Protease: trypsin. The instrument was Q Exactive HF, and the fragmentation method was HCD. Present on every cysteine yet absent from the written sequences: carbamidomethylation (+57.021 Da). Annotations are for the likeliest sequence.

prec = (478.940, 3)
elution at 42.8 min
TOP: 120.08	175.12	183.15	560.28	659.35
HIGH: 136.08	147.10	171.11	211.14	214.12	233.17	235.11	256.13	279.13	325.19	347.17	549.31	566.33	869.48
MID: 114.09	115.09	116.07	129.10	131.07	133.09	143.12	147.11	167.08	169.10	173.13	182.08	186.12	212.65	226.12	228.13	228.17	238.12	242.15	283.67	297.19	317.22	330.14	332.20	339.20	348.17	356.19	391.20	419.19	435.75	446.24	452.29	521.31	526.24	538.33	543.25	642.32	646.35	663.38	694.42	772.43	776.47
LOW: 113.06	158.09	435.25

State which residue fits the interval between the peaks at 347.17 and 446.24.
Measured gap 99.07 versus residue mass 99.07: a match to valine (V).

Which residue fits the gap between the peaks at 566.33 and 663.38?
The residue mass of proline (P) is 97.05, which matches the gap of 97.05.

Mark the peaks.
175.12 = y1 +R, 347.17 = y3 +GD, 446.24 = y4 +V, 560.28 = y5 +N, 659.35 = y6 +V, 772.43 = y7 +I, 869.48 = y8 +P, 435.25 = y8²⁺, 171.11 = b2 +IG, 242.15 = b3 +A, 339.20 = b4 +P, 452.29 = b5 +L, 566.33 = b6 +N, 663.38 = b7 +P, 776.47 = b8 +I, 158.09 = y1-NH3, 330.14 = y3-NH3, 543.25 = y5-NH3, 642.32 = y6-NH3, 549.31 = b6-NH3, 646.35 = b7-NH3, 143.12 = a2, 538.33 = a6, 169.10 = internal AP, 183.15 = internal PL-CO, 186.12 = internal VN-CO, 211.14 = internal PL, 214.12 = internal VN, 226.12 = internal GAP, 228.13 = internal LN, 325.19 = internal PLN

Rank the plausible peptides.
IGAPLNPIVNVGDR - 99%

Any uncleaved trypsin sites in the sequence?
No site was missed.

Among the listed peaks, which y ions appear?
y1, y3, y4, y5, y6, y7 and y8.